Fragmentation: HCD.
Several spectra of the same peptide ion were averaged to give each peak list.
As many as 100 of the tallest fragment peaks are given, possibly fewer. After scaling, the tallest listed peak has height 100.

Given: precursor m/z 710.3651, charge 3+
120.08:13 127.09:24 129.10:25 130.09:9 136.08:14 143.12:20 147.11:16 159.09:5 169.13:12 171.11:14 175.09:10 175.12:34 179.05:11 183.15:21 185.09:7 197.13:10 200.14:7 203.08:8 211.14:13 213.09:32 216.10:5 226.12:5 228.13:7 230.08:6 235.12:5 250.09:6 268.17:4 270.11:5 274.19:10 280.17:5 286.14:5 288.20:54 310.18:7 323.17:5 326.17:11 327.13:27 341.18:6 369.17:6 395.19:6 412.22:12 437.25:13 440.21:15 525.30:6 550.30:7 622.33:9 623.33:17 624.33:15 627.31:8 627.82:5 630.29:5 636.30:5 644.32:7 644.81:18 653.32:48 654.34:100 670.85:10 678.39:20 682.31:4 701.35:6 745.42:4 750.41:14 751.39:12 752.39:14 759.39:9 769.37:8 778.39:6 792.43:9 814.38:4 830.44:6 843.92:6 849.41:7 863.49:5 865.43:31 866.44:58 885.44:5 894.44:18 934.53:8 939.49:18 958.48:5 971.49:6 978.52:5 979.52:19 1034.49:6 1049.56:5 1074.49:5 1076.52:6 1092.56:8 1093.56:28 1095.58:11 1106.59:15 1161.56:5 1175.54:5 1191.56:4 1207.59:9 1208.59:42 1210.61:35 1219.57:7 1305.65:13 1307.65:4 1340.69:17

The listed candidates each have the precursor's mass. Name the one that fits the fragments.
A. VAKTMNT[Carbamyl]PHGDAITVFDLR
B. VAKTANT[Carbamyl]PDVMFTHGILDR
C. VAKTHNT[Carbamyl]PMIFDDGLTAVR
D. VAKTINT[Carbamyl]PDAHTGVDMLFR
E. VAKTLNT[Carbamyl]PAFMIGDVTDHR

A, VAKTMNT[Carbamyl]PHGDAITVFDLR. b and y ions matched: 15 for A, 4 for B, 6 for C, 4 for D and 5 for E.

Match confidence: 0.99
Peak identities: 288.20 -> y2, 175.12 -> y1, 865.43 -> y15(2+), 143.12 -> a2, 1340.69 -> y12, 1106.59 -> y10, 171.11 -> b2, 750.41 -> y6, 120.08 -> Imm-F, 670.85 -> y12(2+), 622.33 -> y11(2+), 934.53 -> y8, 627.31 -> b6-H2O, 550.30 -> y4, 395.19 -> b7(2+), 971.49 -> y17-NH3(2+), 1049.56 -> y9, 323.17 -> b6(2+), 863.49 -> y7